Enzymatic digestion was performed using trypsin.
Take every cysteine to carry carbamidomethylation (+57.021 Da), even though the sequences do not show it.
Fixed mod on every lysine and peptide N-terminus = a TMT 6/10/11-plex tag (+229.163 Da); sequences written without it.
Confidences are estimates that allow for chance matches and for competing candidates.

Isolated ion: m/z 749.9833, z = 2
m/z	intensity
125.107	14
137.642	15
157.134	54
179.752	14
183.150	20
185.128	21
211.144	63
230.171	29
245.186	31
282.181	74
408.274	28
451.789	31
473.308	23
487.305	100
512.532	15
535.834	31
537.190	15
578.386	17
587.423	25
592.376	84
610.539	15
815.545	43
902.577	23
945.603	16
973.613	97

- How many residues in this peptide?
  The peptide has 10 residues.

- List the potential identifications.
  KIDSAPLALL
How sure: 0.99
Runners-up: none found

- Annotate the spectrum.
  157.134 internal LA-28; 183.150 internal PL-28; 185.128 internal LA; 211.144 internal PL; 230.171 intact tag; 245.186 y2; 282.181 internal APL; 487.305 b5^2; 535.834 b6^2; 587.423 b1; 592.376 b7^2; 815.545 b3; 902.577 b4; 973.613 b5

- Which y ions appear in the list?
  y2.